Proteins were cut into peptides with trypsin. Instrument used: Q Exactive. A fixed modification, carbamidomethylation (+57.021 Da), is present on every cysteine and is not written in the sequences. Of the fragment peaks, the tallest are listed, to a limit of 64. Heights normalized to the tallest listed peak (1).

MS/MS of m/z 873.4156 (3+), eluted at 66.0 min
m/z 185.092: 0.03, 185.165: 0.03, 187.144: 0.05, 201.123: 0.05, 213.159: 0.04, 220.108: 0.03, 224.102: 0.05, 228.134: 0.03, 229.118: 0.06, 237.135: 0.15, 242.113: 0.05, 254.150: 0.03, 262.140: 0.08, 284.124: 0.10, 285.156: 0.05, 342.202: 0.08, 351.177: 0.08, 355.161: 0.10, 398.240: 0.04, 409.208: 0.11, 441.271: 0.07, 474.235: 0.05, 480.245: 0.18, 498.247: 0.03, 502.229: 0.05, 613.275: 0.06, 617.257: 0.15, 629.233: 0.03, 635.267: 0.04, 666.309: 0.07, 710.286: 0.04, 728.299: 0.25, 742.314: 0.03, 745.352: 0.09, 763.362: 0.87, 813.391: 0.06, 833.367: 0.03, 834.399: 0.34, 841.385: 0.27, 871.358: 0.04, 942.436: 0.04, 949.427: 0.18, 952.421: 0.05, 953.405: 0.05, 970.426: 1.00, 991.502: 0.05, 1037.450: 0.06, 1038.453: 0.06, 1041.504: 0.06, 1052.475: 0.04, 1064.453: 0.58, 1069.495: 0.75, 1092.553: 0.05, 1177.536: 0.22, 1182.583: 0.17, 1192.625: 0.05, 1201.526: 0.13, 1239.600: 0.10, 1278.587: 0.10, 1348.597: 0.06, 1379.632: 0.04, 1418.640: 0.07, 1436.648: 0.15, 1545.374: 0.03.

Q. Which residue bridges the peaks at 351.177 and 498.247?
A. The residue matching the gap of 147.070 is phenylalanine (F), residue mass 147.068.

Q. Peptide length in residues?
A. Peptide length = 24 residues.

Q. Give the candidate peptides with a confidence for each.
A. {"VHNFDDIEVLGTTIDDAPGEAFDK": "confident"}

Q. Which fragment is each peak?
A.
185.165 internal VL-CO
213.159 internal VL
237.135 b2
262.140 y2
284.124 internal DAP
351.177 b3
355.161 internal APGE
409.208 y3
480.245 y4
498.247 b4
502.229 internal PGEAF
613.275 b5
617.257 internal PGEAFD
666.309 y6
710.286 b6-H2O
728.299 b6
745.352 y7-H2O
763.362 y7
813.391 a7
834.399 y8
841.385 b7
942.436 a8
949.427 y9
952.421 b8-H2O
953.405 b8-NH3
970.426 b8
1041.504 a9
1052.475 b9-NH3
1064.453 y10
1069.495 b9
1177.536 y11
1182.583 b10
1239.600 b11
1278.587 y12
1379.632 y13
1418.640 y14-H2O
1436.648 y14
Probably mixed in: DIIVLVTGSESSINAVK, charge 2, m/z 872.99; its peaks: b2 229.118, b3 342.202, b4 441.271, y10 991.502, y11 1092.553